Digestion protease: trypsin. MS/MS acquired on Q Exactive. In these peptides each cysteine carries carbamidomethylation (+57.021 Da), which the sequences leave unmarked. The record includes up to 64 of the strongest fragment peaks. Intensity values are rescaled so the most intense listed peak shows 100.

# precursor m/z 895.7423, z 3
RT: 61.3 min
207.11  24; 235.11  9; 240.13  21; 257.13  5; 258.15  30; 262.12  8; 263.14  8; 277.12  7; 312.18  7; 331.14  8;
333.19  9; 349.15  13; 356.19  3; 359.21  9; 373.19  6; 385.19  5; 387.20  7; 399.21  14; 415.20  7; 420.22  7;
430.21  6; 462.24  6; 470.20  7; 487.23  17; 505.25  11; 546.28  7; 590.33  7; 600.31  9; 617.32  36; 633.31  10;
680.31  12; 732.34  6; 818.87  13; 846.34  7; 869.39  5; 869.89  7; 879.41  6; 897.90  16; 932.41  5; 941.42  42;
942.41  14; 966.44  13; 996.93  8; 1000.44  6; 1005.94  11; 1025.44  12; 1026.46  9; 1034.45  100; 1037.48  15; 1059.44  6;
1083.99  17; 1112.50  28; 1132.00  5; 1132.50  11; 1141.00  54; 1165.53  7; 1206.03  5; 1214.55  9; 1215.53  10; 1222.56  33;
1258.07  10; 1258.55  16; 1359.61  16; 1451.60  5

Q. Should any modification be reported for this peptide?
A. No modification to report.

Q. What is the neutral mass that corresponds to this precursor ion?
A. 2684.205 Da, found by subtracting 1.00728 from the m/z and multiplying the difference by 3.

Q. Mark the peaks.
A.
312.18  y2 +HR
399.21  y3 +S
546.28  y4 +F
617.32  y5 +A
732.34  y6 +D
879.41  y7 +F
966.44  y8 +S
1037.48  y9 +A
1165.53  y10 +Q
1222.56  y11 +G
1359.61  y12 +H
680.31  y12++
818.87  y15++ +GGY
869.39  y16++ +T
897.90  y17++ +G
941.42  y18++ +S
1005.94  y19++ +E
1034.45  y20++ +G
1083.99  y21++ +V
1112.50  y22++ +G
1141.00  y23++ +G
1214.55  y24++ +F
258.15  b3 +GLS
462.24  b5 +FG
932.41  y18-H2O++
996.93  y19-H2O++
1025.44  y20-H2O++
1132.00  y23-H2O++
1132.50  y23-NH3++
1206.03  y24-NH3++
240.13  b3-H2O
387.20  b4-H2O
600.31  b7-H2O
207.11  int SF-CO
235.11  int SF
257.13  int GQA
262.12  int FGG
349.15  int SFGG
869.89  y16++ isotope

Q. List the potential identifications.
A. GLSFGGVGESGTGGYHGQASFDAFSHR (confidence 99%)

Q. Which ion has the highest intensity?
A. The ion y20++ accounts for m/z 1034.45: the last 20 residues (GESGTGGYHGQASFDAFSHR), charge 2+.